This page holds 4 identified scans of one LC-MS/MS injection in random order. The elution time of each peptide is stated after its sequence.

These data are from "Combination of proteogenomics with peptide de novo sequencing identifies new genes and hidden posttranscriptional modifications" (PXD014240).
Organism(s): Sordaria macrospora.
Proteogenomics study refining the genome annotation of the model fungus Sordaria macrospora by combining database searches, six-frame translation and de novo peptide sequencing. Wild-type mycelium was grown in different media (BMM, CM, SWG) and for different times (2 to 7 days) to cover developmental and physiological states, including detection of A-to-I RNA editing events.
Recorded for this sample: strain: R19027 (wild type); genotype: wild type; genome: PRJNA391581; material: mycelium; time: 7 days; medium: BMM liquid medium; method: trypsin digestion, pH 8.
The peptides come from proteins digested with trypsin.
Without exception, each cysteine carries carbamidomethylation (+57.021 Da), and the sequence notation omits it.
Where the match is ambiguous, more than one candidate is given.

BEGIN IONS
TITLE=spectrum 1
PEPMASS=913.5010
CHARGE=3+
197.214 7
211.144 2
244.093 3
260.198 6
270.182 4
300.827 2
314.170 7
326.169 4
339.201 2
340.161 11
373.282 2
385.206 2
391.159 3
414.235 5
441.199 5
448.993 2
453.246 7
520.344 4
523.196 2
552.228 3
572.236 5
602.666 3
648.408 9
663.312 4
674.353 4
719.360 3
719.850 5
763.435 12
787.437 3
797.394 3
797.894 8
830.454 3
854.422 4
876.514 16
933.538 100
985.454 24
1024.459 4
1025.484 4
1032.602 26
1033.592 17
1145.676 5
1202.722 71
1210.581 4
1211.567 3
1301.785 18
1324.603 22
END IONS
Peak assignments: y8 = 933.538; y11 = 1202.722; y9 = 1032.602; b9 = 985.454; b13 = 1324.603; y12 = 1301.785; y7 = 876.514; y6 = 763.435; int PAGN = 340.161; y5 = 648.408; int PAGNI = 453.246; y2 = 260.198; int PIDD = 441.199; b4 = 414.235; y10 = 1145.676; int PIDDM = 572.236; int IVG = 270.182; b8 = 854.422; y4 = 520.344; int VEP = 326.169; b12 = 1210.581; b16 2+ = 797.394; b14 2+ = 719.360; int DQF = 391.159; int DQ = 244.093; int VGID = 385.206; y3 = 373.282; int PI = 211.144
Peptide call: GKVEPIDDMPAGNIVGLVGIDQFLLK
Chance of being right: 99%
tR = 101.0 min

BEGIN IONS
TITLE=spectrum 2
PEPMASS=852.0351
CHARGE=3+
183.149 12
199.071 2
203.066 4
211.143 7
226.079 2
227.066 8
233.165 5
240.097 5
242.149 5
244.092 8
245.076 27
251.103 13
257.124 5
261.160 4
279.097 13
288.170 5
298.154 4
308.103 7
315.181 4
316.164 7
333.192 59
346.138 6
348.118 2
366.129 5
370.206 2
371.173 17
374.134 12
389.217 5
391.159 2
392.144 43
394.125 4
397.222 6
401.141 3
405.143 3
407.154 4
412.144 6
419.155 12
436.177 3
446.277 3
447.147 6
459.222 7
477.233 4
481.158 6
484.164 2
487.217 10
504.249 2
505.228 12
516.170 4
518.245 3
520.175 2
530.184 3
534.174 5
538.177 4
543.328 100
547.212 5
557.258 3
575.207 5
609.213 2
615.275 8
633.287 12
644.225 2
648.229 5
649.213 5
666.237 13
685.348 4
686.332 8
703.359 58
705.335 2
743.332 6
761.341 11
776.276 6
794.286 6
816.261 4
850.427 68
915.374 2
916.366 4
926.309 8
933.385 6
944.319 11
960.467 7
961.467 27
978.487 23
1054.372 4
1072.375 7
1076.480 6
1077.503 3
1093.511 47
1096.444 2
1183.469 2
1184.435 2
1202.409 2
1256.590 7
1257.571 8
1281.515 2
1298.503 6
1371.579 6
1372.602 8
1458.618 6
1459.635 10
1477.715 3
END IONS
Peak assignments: y4 = 543.328; y6 = 850.427; y2 = 333.192; y5 = 703.359; y8 = 1093.511; b3 = 392.144; b2 = 245.076; y7-NH3 = 961.467; y7 = 978.487; int CPI = 371.173; int YS = 251.103; int DY = 279.097; b3-H2O = 374.134; b4 = 505.228; int PI-CO = 183.149; b5 = 633.287; b6 = 761.341; b4-H2O = 487.217; b2-H2O = 227.066; y5-NH3 = 686.332; b5-H2O = 615.275; int QN[+0.9840] = 244.092; y9 = 1256.590; int FC = 308.103; int PI = 211.143; y2-NH3 = 316.164; b8 = 933.385; int SDYD = 481.158; y8-NH3 = 1076.480; b6-H2O = 743.332; int PIW = 397.222; y11 = 1458.618; b11 = 1298.503; y10 = 1371.579; int QQ = 257.124; int LQ = 242.149; int YSD = 366.129; int FLQ = 389.217; int FL-CO = 233.165; int DYD = 394.125; a4 = 477.233; b8-NH3 = 916.366; int YDQ = 407.154; y2-H2O = 315.181; int SD = 203.066; int FL = 261.160; int FCPI = 518.245; y3 = 446.277; b10 = 1183.469; b9 = 1096.444; b8-H2O = 915.374; int LQQ = 370.206; int DQF = 391.159; int YSD-H2O = 348.118
Peptide call: EDFLQQN[+0.9840]GYSDYDQFCPIWK
Chance of being right: 95%
tR = 86.6 min

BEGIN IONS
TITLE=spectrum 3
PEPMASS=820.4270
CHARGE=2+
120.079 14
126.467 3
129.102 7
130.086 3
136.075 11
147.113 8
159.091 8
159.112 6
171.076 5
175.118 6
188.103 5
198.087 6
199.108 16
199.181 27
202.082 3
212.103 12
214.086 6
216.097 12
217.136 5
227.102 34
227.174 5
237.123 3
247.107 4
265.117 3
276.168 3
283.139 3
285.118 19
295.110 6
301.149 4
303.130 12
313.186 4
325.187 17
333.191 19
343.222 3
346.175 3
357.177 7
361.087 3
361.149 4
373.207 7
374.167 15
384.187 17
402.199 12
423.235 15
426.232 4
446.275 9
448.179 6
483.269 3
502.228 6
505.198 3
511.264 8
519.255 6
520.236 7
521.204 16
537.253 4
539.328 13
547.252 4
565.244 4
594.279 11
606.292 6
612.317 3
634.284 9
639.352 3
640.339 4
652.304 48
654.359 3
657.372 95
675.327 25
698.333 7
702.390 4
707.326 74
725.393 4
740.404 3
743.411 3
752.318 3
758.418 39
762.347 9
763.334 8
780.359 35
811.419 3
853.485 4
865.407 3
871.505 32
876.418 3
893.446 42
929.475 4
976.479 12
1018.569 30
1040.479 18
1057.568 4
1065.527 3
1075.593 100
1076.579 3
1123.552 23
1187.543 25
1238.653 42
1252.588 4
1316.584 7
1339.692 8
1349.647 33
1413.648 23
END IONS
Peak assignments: y9 = 1075.593; y5 = 657.372; y10 = 1238.653; y6 = 758.418; y7 = 871.505; y8 = 1018.569; y2 = 333.191; int SNT-H2O = 285.118; b4-H2O = 384.187; int PNL = 325.187; imm(F) = 120.079; b4 = 402.199; int SNT = 303.130; imm(Y) = 136.075; y3 = 446.275; imm(W) = 159.091; int PNLW = 511.264; y1 = 147.113; y11 = 1339.692; y1-H2O = 129.102; a2 = 159.112; y7-H2O = 853.485; b3 = 301.149; b5-H2O = 547.252; int LTPN = 426.232; y5-NH3 = 640.339; b3-H2O = 283.139; parent-H2O 2+ = 811.419; y1-NH3 = 130.086; b8-NH3 = 865.407; b7-NH3 = 752.318; y6-H2O = 740.404
Peptide call: VSNTYGFLTPNLWK
Chance of being right: 99%
tR = 75.5 min

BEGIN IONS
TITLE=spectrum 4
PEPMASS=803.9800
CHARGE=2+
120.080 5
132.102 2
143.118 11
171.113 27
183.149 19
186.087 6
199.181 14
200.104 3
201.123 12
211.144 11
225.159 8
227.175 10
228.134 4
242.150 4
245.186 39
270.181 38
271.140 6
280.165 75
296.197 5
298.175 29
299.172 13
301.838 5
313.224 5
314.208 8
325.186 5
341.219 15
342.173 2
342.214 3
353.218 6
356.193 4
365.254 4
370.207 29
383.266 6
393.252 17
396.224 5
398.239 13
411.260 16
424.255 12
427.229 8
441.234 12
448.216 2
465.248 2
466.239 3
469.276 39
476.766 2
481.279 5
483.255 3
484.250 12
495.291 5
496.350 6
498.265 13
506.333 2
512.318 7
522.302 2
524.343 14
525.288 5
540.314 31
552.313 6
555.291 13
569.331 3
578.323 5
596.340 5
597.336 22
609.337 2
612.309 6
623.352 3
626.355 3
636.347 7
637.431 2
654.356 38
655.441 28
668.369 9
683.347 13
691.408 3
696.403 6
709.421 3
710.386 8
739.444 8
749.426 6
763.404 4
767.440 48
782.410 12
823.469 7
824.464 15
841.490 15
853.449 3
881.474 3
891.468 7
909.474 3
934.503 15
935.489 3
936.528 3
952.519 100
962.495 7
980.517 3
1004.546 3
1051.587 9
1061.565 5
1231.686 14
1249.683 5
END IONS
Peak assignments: b12 = 952.519; int PLS-H2O = 280.165; b10 = 767.440; b6 = 469.276; y2 = 245.186; b3 = 270.181; b9 = 654.356; b7 = 540.314; int PLS = 298.175; y6 = 655.441; b2 = 171.113; b8 = 597.336; int PL-CO = 183.149; int PLSL = 411.260; b12-H2O = 934.503; b4 = 341.219; b11 = 824.464; b15-H2O = 1231.686; int PLSLL = 524.343; b5 = 398.239; int IGQ = 299.172; int LS = 201.123; int PL = 211.144; a2 = 143.118; y2-H2O = 227.175; int LSL = 314.208; a10 = 739.444; a7 = 512.318; b9-H2O = 636.347; int AGAA = 271.140; b10-H2O = 749.426; int GQ = 186.087; b15 = 1249.683; a4 = 313.224; int IGQP = 396.224; int LSL-H2O = 296.197; int GIGQ = 356.193; int VAG = 228.134; b12-NH3 = 935.489; int AGA = 200.104; y6-H2O = 637.431; b7-H2O = 522.302; y1 = 132.102
Peptide call: AVVAGAAGGIGQPLSLLL
Chance of being right: 99%
tR = 109.6 min